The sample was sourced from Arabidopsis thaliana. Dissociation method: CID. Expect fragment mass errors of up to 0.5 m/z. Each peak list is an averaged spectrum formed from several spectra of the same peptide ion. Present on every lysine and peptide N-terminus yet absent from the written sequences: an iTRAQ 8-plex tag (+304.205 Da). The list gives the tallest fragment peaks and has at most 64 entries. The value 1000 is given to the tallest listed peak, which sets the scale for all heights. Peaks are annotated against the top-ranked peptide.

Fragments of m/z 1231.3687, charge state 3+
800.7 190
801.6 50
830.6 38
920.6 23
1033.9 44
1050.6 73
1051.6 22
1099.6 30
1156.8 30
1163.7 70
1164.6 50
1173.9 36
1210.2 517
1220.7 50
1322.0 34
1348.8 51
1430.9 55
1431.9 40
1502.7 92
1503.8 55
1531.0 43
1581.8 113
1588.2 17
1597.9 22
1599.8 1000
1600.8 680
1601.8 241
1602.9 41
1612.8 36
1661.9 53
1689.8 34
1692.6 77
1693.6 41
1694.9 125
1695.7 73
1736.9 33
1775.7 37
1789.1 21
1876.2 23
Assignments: 1348.8 = y13 | 1502.7 = y15 | 1599.8 = y16 | 800.7 = y16^2 | 1322.0 = y23^2 | 1050.6 = b7 | 1163.7 = b8 | 1581.8 = y16-H2O | 1220.7 = y21-H2O^2 | 1430.9 = b11-H2O | 1051.6 = b7+i | 1164.6 = b8+i | 1431.9 = b11-H2O+i | 1503.8 = y15+i | 1600.8 = y16+i
Shortlist:
1. VVM(ox)ATDLLALTVLKPPGEFGADIVVGSAQR (0.90)
Mods: oxidation on M3; Elemental formula: C152[13C]14H279N41[15N]2O48S; Share of listed intensity explained: 60%; From protein: Glycine dehydrogenase (decarboxylating) 1, mitochondrial (GLDP1, Q94B78); Order not shown by the fragments: V1-L7, A9-K14, P16-G17, E18-R30